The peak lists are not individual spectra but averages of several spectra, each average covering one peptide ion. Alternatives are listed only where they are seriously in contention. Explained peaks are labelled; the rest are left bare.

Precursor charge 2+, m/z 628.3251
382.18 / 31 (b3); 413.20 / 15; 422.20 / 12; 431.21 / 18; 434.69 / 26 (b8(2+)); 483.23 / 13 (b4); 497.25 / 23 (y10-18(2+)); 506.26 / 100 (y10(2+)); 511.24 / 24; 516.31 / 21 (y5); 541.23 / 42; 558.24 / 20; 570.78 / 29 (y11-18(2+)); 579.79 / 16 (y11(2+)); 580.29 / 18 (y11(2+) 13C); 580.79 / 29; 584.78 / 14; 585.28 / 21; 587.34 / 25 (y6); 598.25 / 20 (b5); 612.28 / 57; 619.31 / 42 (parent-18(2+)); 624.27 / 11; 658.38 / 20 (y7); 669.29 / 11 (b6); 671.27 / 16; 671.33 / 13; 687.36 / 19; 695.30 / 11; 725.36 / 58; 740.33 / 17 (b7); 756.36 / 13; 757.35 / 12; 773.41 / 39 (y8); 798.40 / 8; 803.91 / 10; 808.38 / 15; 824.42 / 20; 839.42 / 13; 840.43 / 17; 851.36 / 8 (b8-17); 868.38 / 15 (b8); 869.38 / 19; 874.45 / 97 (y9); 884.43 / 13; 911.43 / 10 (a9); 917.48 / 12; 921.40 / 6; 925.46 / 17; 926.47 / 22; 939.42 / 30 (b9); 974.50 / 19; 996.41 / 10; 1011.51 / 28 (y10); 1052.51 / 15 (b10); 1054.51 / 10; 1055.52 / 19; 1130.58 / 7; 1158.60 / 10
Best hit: PFHTDAAQALGK
ID confidence: 0.99
Modifications: none
Bonds covered: 10 of 11

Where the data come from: The sample material stems from Zea mays. Fragmentation method: CID.